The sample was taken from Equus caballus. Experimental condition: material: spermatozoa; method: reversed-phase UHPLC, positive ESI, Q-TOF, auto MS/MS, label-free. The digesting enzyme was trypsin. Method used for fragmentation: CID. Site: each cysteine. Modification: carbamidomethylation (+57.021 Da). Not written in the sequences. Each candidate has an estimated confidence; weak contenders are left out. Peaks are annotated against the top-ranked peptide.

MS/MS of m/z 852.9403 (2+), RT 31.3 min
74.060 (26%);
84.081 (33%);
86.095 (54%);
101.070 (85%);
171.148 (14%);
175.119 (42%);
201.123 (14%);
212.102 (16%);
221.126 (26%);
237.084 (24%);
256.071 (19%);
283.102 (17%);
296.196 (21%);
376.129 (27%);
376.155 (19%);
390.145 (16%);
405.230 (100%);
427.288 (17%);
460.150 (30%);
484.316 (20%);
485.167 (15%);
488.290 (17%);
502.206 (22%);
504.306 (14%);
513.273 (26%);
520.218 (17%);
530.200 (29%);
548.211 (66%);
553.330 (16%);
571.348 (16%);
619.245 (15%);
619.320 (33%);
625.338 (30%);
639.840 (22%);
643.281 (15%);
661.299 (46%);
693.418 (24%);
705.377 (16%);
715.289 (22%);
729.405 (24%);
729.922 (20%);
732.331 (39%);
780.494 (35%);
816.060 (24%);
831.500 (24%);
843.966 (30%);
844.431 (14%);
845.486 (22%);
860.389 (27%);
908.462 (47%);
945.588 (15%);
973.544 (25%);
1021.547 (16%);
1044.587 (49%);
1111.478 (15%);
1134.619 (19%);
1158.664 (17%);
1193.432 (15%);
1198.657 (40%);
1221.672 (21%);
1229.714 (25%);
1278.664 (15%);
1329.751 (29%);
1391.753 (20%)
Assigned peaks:
y1: 175.119
y3: 405.230
y5: 619.320
y7: 845.486
y8: 973.544
y9: 1044.587
y12: 1329.751
y13 2+: 729.405
b3: 376.129
b5: 548.211
b6: 661.299
b7: 732.331
b8: 860.389
b4-NH3: 460.150
b5-H2O: 530.200
b6-H2O: 643.281
a5: 520.218
precursor-NH3 2+: 844.431
int CQT: 390.145
imm(T): 74.060
imm(L/I): 86.095
imm(Q): 101.070
Proposed peptide: SCQTALAQILDVMVR
Confidence: near certain, 99%
PTMs: only the fixed ones | Molecular formula: C71H125N21O23S2 | Calculated mass: 1703.8699 Da | Cleavages seen: 9 of 14 | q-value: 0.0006 | Order not shown by the fragments: S1-C2, T4-A5, D11-V12, M13-V14